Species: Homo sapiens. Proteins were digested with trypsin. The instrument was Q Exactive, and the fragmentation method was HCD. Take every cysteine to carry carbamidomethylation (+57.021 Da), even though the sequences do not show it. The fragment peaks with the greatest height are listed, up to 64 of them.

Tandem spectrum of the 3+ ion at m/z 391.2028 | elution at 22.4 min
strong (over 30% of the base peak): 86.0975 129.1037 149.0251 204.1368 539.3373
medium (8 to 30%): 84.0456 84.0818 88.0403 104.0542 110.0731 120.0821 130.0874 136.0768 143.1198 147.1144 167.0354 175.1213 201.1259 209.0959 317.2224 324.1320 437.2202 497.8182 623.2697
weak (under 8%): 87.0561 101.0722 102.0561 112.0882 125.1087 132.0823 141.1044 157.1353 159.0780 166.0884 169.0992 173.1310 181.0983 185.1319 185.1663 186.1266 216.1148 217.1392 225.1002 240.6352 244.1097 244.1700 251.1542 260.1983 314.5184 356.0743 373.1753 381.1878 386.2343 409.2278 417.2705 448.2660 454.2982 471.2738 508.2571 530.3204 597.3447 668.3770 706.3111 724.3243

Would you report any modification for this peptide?
No, nothing to report.

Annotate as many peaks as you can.
mz,ion
147.1144,y1 +K
204.1368,y2 +G
317.2224,y3 +I
448.2660,y4 +M
324.1320,b3 +DAH
437.2202,b4 +L
508.2571,b5 +A
724.3243,b7 +DT
129.1037,y1-18
130.0874,y1-17
186.1266,y2-18
88.0403,a1
159.0780,a2
157.1353,int LA-28
185.1319,int LA
251.1542,int HL
84.0818,immonium K-17
86.0975,immonium L/I
104.0542,immonium M
110.0731,immonium H

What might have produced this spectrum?
DAHLADTMIGK
Confidence: near certain

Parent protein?
Spindlin-1 (SPIN1, Q9Y657), residues 125 to 135.

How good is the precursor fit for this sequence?
The calculated m/z equals 391.1974; accordingly, the error equals +13.9 ppm.

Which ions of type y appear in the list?
y1, y2, y3 and y4.